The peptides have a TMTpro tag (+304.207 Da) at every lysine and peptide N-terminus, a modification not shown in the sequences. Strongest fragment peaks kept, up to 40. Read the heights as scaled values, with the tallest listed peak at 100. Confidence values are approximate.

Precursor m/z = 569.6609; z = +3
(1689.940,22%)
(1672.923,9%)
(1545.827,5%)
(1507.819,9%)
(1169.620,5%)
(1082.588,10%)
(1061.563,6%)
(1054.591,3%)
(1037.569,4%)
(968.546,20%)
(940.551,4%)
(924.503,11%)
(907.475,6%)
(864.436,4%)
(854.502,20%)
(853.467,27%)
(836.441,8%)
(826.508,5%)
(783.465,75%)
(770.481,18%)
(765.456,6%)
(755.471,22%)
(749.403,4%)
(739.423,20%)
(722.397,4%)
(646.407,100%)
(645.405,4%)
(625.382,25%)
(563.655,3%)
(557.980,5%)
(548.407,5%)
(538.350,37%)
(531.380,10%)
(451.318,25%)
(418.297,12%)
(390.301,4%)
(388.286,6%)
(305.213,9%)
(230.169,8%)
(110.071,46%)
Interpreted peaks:
451.318 → y1+
538.350 → y2+
625.382 → y3+
739.423 → y4+
853.467 → y5+
924.503 → y6+
1061.563 → y7+
418.297 → b1+
531.380 → b2+
646.407 → b3+
783.465 → b4+
854.502 → b5+
968.546 → b6+
1082.588 → b7+
1169.620 → b8+
722.397 → y4-NH3+
836.441 → y5-NH3+
907.475 → y6-NH3+
765.456 → b4-H2O+
390.301 → a1+
755.471 → a4+
826.508 → a5+
940.551 → a6+
1054.591 → a7+
563.655 → precursor-H2O+++
110.071 → immonium H
305.213 → cleaved tag
Match: LLDHANNSSK
Assignment confidence: almost certain
Runners-up: -
PTMs: only the fixed ones | Theoretical neutral mass: 1705.9608 Da | Error: +0.0 ppm | Bonds covered: 9 of 9 | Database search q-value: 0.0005 | Order not shown by the fragments: none

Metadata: The material is from Mus musculus. Sample details: strain: C57BL/6J; genotype: wild type; mixed in run: ages 6, 15, 24 and 30 months. Enzyme used for proteolysis: trypsin. The spectra were recorded on Orbitrap Fusion Lumos.